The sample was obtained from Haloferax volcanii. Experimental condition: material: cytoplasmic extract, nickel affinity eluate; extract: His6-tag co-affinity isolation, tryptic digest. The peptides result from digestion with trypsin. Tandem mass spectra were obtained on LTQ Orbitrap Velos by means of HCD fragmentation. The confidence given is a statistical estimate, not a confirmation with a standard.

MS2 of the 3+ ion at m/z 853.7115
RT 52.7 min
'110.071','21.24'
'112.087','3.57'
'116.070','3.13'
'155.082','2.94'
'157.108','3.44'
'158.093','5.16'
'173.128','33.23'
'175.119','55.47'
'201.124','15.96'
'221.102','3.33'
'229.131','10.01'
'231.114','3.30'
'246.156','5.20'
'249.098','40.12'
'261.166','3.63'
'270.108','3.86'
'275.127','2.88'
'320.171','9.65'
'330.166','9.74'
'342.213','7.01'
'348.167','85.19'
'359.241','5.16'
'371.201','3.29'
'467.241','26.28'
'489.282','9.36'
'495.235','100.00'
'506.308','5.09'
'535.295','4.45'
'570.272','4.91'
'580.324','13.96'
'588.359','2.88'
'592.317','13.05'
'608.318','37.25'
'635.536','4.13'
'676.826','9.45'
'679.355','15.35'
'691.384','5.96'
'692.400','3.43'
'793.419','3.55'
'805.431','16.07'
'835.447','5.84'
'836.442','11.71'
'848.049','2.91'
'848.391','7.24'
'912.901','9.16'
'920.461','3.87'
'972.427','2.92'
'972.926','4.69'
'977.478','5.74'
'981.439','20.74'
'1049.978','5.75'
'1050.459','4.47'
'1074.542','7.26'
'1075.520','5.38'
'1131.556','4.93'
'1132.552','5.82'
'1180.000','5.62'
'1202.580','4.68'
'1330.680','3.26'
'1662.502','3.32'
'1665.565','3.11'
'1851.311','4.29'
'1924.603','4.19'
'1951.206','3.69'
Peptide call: TVEMHHEEVDQAGPGDNVGFNVR, carrying a sodium ion in place of a proton (+21.982 Da) at an undetermined site - 0.90
Fragment ions:
'110.071','21.24' "imm H"
'112.087','3.57' "imm R-NH3"
'116.070','3.13' "?"
'155.082','2.94' "?"
'157.108','3.44' "y1-H2O"
'158.093','5.16' "y1-NH3"
'173.128','33.23' "a2"
'175.119','55.47' "y1"
'201.124','15.96' "b2"
'221.102','3.33' "?"
'229.131','10.01' "?"
'231.114','3.30' "?"
'246.156','5.20' "?"
'249.098','40.12' "?"
'261.166','3.63' "?"
'270.108','3.86' "internal PGD"
'275.127','2.88' "?"
'320.171','9.65' "?"
'330.166','9.74' "b3"
'342.213','7.01' "?"
'348.167','85.19' "?"
'359.241','5.16' "?"
'371.201','3.29' "y3-NH3"
'467.241','26.28' "?"
'489.282','9.36' "?"
'495.235','100.00' "?"
'506.308','5.09' "?"
'535.295','4.45' "y4"
'570.272','4.91' "?"
'580.324','13.96' "?"
'588.359','2.88' "?"
'592.317','13.05' "y5"
'608.318','37.25' "?"
'635.536','4.13' "?"
'676.826','9.45' "?"
'679.355','15.35' "?"
'691.384','5.96' "y6"
'692.400','3.43' "?"
'793.419','3.55' "?"
'805.431','16.07' "y7"
'835.447','5.84' "?"
'836.442','11.71' "?"
'848.049','2.91' "precursor-NH3 3+"
'848.391','7.24' "y16 2+"
'912.901','9.16' "y17 2+"
'920.461','3.87' "y8"
'972.427','2.92' "y18-H2O 2+"
'972.926','4.69' "y18-NH3 2+"
'977.478','5.74' "y9"
'981.439','20.74' "y18 2+"
'1049.978','5.75' "y19 2+"
'1050.459','4.47' "?"
'1074.542','7.26' "y10"
'1075.520','5.38' "?"
'1131.556','4.93' "y11"
'1132.552','5.82' "y11 M+1"
'1180.000','5.62' "y21 2+"
'1202.580','4.68' "y12"
'1330.680','3.26' "?"
'1662.502','3.32' "?"
'1665.565','3.11' "?"
'1851.311','4.29' "?"
'1924.603','4.19' "?"
'1951.206','3.69' "?"